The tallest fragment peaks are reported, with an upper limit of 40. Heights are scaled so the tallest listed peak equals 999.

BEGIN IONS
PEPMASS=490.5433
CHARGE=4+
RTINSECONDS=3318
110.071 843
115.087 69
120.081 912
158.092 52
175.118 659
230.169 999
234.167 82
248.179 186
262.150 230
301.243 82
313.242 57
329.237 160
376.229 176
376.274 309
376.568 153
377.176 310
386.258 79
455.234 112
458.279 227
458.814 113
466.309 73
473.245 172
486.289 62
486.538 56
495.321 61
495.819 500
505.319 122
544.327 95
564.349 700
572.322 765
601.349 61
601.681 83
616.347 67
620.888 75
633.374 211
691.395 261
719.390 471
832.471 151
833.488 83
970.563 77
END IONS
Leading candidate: [TMT6plex]-VENFIHK[TMT6plex]QEK[TMT6plex] [99%]
PTMs: a TMT 6/10/11-plex tag on the N-terminus, a TMT 6/10/11-plex tag on K7 and a TMT 6/10/11-plex tag on K10 | Formula: C81[13C]12H150N19[15N]3O23 | Calculated monoisotopic mass: 1958.1558 Da | Precursor error: -6.0 ppm | Bonds covered: 9 of 9 | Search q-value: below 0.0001 | Source protein: Phosphatidylinositol transfer protein alpha isoform (Pitpna, P53810) | Residues: 210-219 | Neutral mass: 1958.144 Da
Ions assigned: 376.274 y1, 505.319 y2, 633.374 y3, 495.819 y4(2+), 564.349 y5(2+), 376.568 y5(3+), 620.888 y6(2+), 376.229 y8(4+), 329.237 b1, 458.279 b2, 572.322 b3, 719.390 b4, 832.471 b5, 616.347 y3-NH3, 301.243 a1, 544.327 a3, 691.395 a4, 486.289 prec-NH3(4+), 495.321 internal HK[TMT6plex], 110.071 imm H, 120.081 imm F, 230.169 tag ion, 486.538 prec-NH3(4+) iso1

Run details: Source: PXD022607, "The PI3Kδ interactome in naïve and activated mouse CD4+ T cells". Derived from Mus musculus. The sample: material: CD4+ T cell blasts; extract: streptavidin affinity purification; mixed: p110δ-AviTag vs control pull-down, unstimulated vs TCR-stimulated. Digestion: trypsin. Note that the data were acquired on Q Exactive Plus with HCD fragmentation.